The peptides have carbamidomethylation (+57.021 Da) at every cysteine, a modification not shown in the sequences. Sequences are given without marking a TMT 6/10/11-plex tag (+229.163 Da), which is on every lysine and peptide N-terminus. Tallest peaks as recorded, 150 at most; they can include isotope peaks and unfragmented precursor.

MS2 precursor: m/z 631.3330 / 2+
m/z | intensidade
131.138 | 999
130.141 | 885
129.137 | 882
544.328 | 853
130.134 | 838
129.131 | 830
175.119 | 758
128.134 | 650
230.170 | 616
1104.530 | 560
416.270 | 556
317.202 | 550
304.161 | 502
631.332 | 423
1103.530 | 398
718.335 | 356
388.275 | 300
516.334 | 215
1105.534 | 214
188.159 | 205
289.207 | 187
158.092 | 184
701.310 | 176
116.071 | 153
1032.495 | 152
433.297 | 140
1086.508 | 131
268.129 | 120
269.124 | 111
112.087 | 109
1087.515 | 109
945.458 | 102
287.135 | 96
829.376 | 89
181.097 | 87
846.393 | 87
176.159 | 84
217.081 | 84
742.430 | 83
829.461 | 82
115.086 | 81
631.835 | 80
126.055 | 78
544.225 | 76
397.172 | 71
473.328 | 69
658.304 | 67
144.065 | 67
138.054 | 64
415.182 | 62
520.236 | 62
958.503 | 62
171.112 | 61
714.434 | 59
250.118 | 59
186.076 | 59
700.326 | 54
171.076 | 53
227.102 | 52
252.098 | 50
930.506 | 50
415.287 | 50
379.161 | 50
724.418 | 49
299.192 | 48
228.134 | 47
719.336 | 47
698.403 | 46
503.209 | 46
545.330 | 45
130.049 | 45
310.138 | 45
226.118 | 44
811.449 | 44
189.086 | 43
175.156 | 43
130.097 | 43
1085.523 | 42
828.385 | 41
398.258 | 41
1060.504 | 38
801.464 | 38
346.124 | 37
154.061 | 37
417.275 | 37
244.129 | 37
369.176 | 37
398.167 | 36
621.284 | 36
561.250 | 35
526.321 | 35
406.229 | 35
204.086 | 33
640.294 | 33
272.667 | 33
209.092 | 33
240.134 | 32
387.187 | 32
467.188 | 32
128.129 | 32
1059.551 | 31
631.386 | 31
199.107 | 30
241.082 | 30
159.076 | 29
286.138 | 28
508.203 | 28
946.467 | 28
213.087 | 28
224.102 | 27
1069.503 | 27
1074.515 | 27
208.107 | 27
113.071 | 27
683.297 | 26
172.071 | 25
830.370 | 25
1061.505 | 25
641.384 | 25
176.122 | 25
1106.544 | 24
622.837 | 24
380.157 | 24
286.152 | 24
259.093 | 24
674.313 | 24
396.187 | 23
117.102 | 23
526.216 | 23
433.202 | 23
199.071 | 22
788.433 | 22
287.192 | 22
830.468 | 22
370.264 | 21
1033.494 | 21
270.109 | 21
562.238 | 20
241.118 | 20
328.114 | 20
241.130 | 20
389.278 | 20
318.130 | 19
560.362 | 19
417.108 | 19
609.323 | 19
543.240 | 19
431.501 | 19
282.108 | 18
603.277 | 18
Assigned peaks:
* 175.12 = y1 +R
* 304.16 = y2 +E
* 433.20 = y3 +E
* 520.24 = y4 +S
* 621.28 = y5 +T
* 718.34 = y6 +P
* 846.39 = y7 +Q
* 945.46 = y8 +V
* 317.20 = b1 +S
* 416.27 = b2 +V
* 544.33 = b3 +Q
* 641.38 = b4 +P
* 742.43 = b5 +T
* 829.46 = b6 +S
* 958.50 = b7 +E
* 158.09 = y1-NH3
* 286.15 = y2-H2O
* 287.14 = y2-NH3
* 503.21 = y4-NH3
* 603.28 = y5-H2O
* 700.33 = y6-H2O
* 701.31 = y6-NH3
* 828.39 = y7-H2O
* 398.26 = b2-H2O
* 526.32 = b3-H2O
* 724.42 = b5-H2O
* 811.45 = b6-H2O
* 289.21 = a1
* 388.28 = a2
* 516.33 = a3
* 714.43 = a5
* 801.46 = a6
* 930.51 = a7
* 631.33 = p++
* 171.08 = internal-TS-H2O
* 171.11 = internal-PT-CO
* 181.10 = internal-PT-H2O
* 189.09 = internal-TS
* 199.07 = internal-SE-H2O
* 199.11 = internal-PT
* 217.08 = internal-SE
* 226.12 = internal-QP
* 228.13 = internal-VQ
* 241.08 = internal-EE-H2O
* 259.09 = internal-EE
* 268.13 = internal-PTS-H2O
* 286.14 = internal-PTS
* 318.13 = internal-TSE
* 328.11 = internal-SEE-H2O
* 346.12 = internal-SEE
* 415.18 = internal-PTSE
* 544.23 = internal-PTSEE
* 112.09 = imm R-NH3
* 230.17 = whole tag
* 128.13 = reporter
* 128.13 = reporter
* 129.13 = reporter
* 129.14 = reporter
* 130.13 = reporter
* 130.14 = reporter
* 131.14 = reporter
* 176.12 = y1 M+1
* 389.28 = a2 M+1
* 417.28 = b2 M+1
* 545.33 = b3 M+1
* 631.84 = p++ M+1
* 719.34 = y6 M+1
* 830.47 = b6 M+1
* 946.47 = y8 M+1
Peptide matches:
* SVQPTSEER, 0.99
PTMs: only the fixed ones
Elemental formula: C49[13C]4H89N14[15N]O20
Calculated monoisotopic mass: 1260.6513 Da
Precursor mass error: +0.1 ppm
Cleavages seen: 8 of 8
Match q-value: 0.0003
Order taken from the database: none

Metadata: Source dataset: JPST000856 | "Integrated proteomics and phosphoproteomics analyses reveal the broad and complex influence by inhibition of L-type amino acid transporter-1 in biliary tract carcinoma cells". The sample derives from Homo sapiens. Conditions of this sample: strain: KKU-100; material: biliary tract cancer cells; extract: whole proteome. Digest: trypsin. Run on Q Exactive.